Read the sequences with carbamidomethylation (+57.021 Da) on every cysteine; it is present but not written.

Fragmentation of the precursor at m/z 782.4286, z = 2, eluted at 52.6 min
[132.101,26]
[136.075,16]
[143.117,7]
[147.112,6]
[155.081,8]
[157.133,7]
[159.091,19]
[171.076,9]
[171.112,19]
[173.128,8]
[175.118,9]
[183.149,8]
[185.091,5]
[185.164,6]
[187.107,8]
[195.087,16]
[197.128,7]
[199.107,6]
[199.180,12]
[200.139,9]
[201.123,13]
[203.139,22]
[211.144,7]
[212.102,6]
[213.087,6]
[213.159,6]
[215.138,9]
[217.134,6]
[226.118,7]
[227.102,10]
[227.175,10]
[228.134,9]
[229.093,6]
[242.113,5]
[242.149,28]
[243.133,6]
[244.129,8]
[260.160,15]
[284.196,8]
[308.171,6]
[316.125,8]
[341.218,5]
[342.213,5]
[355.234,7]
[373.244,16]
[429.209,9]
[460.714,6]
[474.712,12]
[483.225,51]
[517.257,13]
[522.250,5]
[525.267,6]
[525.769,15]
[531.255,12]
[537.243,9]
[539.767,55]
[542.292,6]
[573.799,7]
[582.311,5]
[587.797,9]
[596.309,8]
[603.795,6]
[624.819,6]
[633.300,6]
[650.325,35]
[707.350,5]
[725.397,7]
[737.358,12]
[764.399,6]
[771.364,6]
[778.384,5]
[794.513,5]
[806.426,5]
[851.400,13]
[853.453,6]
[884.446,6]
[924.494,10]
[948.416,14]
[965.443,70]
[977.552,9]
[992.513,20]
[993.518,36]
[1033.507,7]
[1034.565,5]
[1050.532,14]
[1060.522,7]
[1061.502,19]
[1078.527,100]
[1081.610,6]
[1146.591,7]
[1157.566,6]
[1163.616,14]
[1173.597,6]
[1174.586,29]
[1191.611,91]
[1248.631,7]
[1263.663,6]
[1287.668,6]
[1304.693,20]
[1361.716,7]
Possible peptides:
1. GHLDNISNNLLIGAI - 99%
Mods: none
Formula: C68H114N20O22
Calculated mass: 1562.8417 Da
Bonds covered: 12 of 14
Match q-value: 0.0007
Protein match: Aconitate hydratase, mitochondrial (ACO2, Q99798)
Organism: Homo sapiens
Neutral mass: 1562.843 Da
Termini: one end was not made by the enzyme
Residues the ladder does not order: G1-H2, D4-N5
Annotated peaks: y1 +I (132.10) | y2 +A (203.14) | y3 +G (260.16) | y4 +I (373.24) | b2 +GH (195.09) | b3 +L (308.17) | b5 +DN (537.24) | b6 +I (650.33) | b7 +S (737.36) | b8 +N (851.40) | b9 +N (965.44) | b9²⁺ (483.23) | b10 +L (1078.53) | b10²⁺ (539.77) | b11 +L (1191.61) | b11²⁺ (596.31) | b12 +I (1304.69) | b13 +G (1361.72) | y3-H2O (242.15) | y4-H2O (355.23) | b6-NH3 (633.30) | b9-NH3 (948.42) | b9-NH3²⁺ (474.71) | b10-H2O (1060.52) | b10-NH3 (1061.50) | b10-NH3²⁺ (531.26) | b11-H2O (1173.60) | b11-NH3 (1174.59) | b11-NH3²⁺ (587.80) | b12-NH3 (1287.67) | a10 (1050.53) | a11 (1163.62) | IG-CO internal (143.12) | IG internal (171.11) | IS-CO internal (173.13) | LL-CO internal (199.18) | NI-CO internal (200.14) | IS internal (201.12) | LL internal (227.18) | NI internal (228.13) | NN internal (229.09) | LIG internal (284.20) | SNN internal (316.13) | NLL internal (341.22) | NISN internal (429.21)

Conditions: Sample species: Homo sapiens. The protein sample was treated with trypsin for digestion. MS/MS on Orbitrap Fusion Lumos, fragmentation by HCD.